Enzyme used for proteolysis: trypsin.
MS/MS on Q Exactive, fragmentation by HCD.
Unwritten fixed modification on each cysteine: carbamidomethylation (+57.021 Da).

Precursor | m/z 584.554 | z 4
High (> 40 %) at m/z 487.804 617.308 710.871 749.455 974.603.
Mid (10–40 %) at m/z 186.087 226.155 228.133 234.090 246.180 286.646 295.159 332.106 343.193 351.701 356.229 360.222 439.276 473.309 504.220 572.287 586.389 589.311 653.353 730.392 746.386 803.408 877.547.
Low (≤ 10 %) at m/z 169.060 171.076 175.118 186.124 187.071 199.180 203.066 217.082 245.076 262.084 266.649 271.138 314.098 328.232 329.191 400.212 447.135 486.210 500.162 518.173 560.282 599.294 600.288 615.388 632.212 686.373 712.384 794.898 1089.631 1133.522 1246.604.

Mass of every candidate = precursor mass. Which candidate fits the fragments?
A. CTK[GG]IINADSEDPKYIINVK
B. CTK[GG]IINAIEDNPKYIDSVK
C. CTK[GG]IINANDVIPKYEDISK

A fits best.

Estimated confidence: 0.99
Fragment matches: 186.087 -> int NA | 187.071 -> int AD | 203.066 -> int DS | 217.082 -> int SE | 226.155 -> int PK | 228.133 -> int IN | 234.090 -> a2 | 245.076 -> int ED | 246.180 -> y2 | 262.084 -> b2 | 314.098 -> int DSE-H2O | 328.232 -> int K[GG]I-CO | 332.106 -> int DSE | 343.193 -> y3-NH3 | 356.229 -> int K[GG]I | 360.222 -> y3 | 439.276 -> y7(2+) | 447.135 -> int DSED | 473.309 -> y4 | 486.210 -> b3-H2O | 487.804 -> y8(2+) | 504.220 -> b3 | 586.389 -> y5 | 589.311 -> a4 | 599.294 -> b4-H2O | 600.288 -> b4-NH3 | 615.388 -> int PKYII | 617.308 -> b4 | 653.353 -> y11(2+) | 710.871 -> y12(2+) | 712.384 -> b5-H2O | 730.392 -> b5 | 746.386 -> y13(2+) | 749.455 -> y6 | 794.898 -> y14-NH3(2+) | 803.408 -> y14(2+) | 877.547 -> y7 | 974.603 -> y8 | 1089.631 -> y9